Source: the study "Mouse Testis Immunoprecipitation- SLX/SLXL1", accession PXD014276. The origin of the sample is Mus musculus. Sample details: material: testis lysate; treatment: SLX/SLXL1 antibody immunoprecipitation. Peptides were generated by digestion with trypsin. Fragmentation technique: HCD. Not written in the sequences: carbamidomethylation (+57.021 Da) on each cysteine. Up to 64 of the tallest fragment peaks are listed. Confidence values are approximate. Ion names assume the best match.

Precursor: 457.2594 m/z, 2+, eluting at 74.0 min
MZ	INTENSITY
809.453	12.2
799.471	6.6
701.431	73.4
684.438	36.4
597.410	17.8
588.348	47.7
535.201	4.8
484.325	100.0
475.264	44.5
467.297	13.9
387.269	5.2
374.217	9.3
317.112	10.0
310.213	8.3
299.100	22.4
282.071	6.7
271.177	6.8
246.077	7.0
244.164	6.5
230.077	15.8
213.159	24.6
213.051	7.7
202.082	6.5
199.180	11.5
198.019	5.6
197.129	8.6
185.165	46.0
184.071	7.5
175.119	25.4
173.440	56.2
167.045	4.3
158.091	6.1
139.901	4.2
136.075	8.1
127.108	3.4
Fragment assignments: y1-NH3 158.091, y1 175.119, internal-PV 197.129, a2 202.082, b2-NH3 213.051, b2 230.077, y2-NH3 271.177, b3-H2O 299.100, internal-IPV 310.213, b3 317.112, y3 387.269, y4-NH3 467.297, y4 484.325, y5 597.410, y6 684.438, y7 799.471
Peptide matches:
  NDSIPVLR (prob. 0.99)
Modifications: none; Molecular formula: C39H68N12O13; Monoisotopic mass: 912.5029 Da; Precursor mass error: +1.5 ppm; Explained intensity: 44%; Bonds covered: 6 of 7; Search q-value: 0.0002; Organism: Mus musculus; Measured neutral mass: 912.504 Da; Residues whose order the peaks leave open: V6-L7
Looks chimeric with: LVIITAGAR (2+), giving b2 213.159, y4 374.217, y5 475.264, y6 588.348, y7 701.431